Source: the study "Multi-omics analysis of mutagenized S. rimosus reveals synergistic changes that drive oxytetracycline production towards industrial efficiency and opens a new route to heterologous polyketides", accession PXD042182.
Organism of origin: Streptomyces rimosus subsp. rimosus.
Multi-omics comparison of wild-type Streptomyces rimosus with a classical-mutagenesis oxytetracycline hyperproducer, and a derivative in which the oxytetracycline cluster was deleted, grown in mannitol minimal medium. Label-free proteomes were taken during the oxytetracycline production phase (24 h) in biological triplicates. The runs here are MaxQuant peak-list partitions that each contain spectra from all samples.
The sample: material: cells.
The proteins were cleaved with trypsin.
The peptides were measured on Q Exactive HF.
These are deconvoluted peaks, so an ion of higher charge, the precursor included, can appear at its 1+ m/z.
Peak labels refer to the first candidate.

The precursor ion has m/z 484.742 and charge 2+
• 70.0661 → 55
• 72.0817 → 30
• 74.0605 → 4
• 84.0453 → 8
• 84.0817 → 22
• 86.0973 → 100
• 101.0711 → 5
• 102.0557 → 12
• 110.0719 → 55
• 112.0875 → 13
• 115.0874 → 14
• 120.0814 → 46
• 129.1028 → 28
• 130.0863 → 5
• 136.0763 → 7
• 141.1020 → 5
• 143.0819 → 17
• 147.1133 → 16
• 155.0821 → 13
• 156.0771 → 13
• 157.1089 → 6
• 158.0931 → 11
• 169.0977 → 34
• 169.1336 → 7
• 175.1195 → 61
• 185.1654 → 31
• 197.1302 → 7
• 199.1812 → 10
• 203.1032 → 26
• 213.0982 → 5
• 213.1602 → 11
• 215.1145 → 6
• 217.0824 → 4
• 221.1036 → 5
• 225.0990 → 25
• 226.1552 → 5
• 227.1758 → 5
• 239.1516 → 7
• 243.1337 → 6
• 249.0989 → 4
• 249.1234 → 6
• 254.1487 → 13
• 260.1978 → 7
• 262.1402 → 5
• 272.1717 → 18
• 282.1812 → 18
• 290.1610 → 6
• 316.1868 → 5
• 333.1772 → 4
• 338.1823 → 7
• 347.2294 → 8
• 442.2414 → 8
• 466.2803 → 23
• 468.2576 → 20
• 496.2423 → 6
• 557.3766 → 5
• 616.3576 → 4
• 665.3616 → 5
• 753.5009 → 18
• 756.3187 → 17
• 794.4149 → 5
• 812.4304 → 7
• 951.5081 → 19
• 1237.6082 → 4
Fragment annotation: 72.08 -> Imm-V, 84.05 -> Imm-E-H2O, 84.08 -> Imm-K-NH3, 86.10 -> Imm-L/I, 102.06 -> Imm-E, 129.10 -> y1-H2O, 130.09 -> y1-NH3, 136.08 -> Imm-Y, 147.11 -> y1, 185.17 -> a2, 213.16 -> b2, 262.14 -> y2, 333.18 -> y3, 496.24 -> y4, 756.32 -> y6
Peptide: LVMEYADK
Confidence: 99%
Elemental formula: C43H69N9O14S | Matched intensity: 31% | Cleavages seen: 5 of 7 | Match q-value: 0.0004 | Protein: 2-isopropylmalate synthase (leuA3, A0ABY3Z7C7) | Order taken from the database: L1-V2, M3-E4